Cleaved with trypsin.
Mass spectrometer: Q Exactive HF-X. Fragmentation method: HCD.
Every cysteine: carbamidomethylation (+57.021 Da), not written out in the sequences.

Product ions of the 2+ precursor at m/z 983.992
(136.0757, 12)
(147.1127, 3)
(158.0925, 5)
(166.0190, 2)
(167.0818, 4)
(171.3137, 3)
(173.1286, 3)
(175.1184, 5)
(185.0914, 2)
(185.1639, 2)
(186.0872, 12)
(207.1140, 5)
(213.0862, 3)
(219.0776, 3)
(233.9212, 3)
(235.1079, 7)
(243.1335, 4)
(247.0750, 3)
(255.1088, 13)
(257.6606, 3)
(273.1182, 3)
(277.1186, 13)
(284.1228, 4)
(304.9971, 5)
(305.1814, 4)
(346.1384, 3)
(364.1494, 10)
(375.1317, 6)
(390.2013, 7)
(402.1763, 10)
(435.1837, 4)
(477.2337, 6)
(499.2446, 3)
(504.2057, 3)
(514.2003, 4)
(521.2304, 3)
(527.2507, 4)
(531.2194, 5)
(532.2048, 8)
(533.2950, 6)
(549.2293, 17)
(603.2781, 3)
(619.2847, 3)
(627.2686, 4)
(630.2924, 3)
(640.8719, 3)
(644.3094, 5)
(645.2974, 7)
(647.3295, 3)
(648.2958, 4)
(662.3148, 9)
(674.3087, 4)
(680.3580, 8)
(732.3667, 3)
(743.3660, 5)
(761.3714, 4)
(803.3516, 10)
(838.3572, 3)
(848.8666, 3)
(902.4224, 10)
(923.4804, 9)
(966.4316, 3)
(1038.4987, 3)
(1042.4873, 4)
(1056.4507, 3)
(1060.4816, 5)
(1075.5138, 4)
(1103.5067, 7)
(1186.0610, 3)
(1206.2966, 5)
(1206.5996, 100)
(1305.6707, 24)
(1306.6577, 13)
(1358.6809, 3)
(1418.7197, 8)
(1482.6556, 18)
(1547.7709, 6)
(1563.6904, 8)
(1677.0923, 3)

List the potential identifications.
NASFEIVPADSGVFEVSAK
P(correct): 0.99
Also possible: none in contention

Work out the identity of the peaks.
147.1127,y1
158.0925,a2
186.0872,b2
207.1140,SF-CO internal
235.1079,SF internal
243.1335,EI internal
255.1088,b3-H2O
273.1182,b3
277.1186,FE internal
284.1228,PAD internal
305.1814,y3
346.1384,SFE-H2O internal
364.1494,SFE internal
390.2013,FEI internal
402.1763,b4-H2O
435.1837,ASFE internal
477.2337,SFEI internal
521.2304,a5
531.2194,b5-H2O
532.2048,b5-NH3
533.2950,y5
549.2293,b5
644.3094,b6-H2O
662.3148,b6
680.3580,y6
743.3660,b7-H2O
761.3714,b7
923.4804,y9
1038.4987,y10
1206.5996,y12
1305.6707,y13
1547.7709,y15

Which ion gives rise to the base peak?
The peak at m/z 1206.5996 belongs to y12, i.e. the last 12 residues (PADSGVFEVSAK), charge 1+.

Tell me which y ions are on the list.
y1, y3, y5, y6, y9, y10, y12, y13 and y15.